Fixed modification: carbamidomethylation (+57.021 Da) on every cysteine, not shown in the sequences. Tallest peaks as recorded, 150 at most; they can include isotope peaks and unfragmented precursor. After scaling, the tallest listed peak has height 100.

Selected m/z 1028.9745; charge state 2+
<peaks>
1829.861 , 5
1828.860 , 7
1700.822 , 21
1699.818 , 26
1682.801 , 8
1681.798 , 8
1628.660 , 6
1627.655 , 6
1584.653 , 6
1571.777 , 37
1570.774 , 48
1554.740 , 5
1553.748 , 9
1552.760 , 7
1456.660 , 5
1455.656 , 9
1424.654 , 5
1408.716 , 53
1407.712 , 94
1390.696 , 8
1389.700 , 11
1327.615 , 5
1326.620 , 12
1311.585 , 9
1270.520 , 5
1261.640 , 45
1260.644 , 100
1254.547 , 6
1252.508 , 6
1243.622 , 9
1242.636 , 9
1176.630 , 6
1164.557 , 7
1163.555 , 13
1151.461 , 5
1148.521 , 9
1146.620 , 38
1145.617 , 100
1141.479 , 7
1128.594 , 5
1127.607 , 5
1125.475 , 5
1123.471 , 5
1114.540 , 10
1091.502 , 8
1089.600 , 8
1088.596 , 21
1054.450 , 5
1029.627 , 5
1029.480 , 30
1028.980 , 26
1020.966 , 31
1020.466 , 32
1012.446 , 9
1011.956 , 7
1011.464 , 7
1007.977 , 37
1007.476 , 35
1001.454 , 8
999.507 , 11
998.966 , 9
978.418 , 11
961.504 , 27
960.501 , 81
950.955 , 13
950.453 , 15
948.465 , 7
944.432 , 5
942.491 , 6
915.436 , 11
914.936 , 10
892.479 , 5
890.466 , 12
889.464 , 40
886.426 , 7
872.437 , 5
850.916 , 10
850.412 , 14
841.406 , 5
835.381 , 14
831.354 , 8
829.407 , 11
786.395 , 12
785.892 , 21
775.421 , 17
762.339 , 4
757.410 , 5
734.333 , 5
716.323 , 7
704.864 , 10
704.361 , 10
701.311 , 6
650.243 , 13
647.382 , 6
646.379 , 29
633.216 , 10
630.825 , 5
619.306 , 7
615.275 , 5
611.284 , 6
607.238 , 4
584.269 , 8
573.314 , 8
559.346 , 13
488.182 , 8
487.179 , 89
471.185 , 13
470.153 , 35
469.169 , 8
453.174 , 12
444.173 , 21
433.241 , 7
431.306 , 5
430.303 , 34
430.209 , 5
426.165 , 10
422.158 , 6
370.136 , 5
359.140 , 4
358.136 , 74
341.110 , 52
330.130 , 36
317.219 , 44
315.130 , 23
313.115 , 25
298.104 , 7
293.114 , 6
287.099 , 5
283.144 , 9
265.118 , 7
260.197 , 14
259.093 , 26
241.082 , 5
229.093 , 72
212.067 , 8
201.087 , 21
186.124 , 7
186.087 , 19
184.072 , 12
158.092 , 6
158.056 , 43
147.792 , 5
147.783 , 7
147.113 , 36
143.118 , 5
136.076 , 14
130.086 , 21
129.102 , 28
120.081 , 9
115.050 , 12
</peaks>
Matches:
- [Acetyl]-N[Deamidated]AEEYFDGKANESELGIK - 0.99
Monoisotopic mass: 2055.9273 Da
Intensity explained: 62%
Bonds covered: 17 of 17
Measured neutral mass: 2055.934 Da
Interpreted peaks:
imm F	120.081
y1-H2O+	129.102
y1-NH3+	130.086
imm Y	136.076
y1+	147.113
int. AN-CO	158.092
int. AN	186.087
int. GK	186.124
a2+	201.087
int. EE-H2O	241.082
int. EE	259.093
y2+	260.197
int. EY-CO	265.118
int. EY	293.114
int. ANE	315.130
y3+	317.219
a3+	330.130
int. EEY	422.158
int. YFD	426.165
y4+	430.303
y4+ M+1	431.306
y5+	559.346
y11++	573.314
y12++	630.825
y6+	646.379
y6+ M+1	647.382
y13++	704.361
y13++ M+1	704.864
y7-H2O+	757.410
y7+	775.421
y14++	785.892
y14++ M+1	786.395
y15-H2O++	841.406
y15++	850.412
y15++ M+1	850.916
y8-NH3+	872.437
y8+	889.464
y8+ M+1	890.466
y16++	914.936
y16++ M+1	915.436
y9-H2O+	942.491
y17++	950.453
y17++ M+1	950.955
y9+	960.501
y9+ M+1	961.504
precursor-NH3++	1020.466
precursor-NH3++ M+1	1020.966
precursor++	1028.980
precursor++ M+1	1029.480
y10+	1088.596
y10+ M+1	1089.600
y11-H2O+	1127.607
y11-NH3+	1128.594
y11+	1145.617
y11+ M+1	1146.620
b10-NH3+	1151.461
y12-H2O+	1242.636
y12-NH3+	1243.622
y12+	1260.644
y12+ M+1	1261.640
y13-H2O+	1389.700
y13-H2O+ M+1	1390.696
y13+	1407.712
y13+ M+1	1408.716
y14-H2O+	1552.760
y14-NH3+	1553.748
y14-NH3+ M+1	1554.740
y14+	1570.774
y14+ M+1	1571.777
b14+	1627.655
b14+ M+1	1628.660
y15-H2O+	1681.798
y15-H2O+ M+1	1682.801
y15+	1699.818
y15+ M+1	1700.822
y16+	1828.860
y16+ M+1	1829.861

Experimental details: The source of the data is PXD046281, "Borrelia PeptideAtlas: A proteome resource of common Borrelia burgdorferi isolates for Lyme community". Organism: Borreliella burgdorferi. Recorded for this sample: run type: fraction series; strain: B31-5A4; extract: total proteome, high pH reversed-phase fractionation; fraction: fraction 8.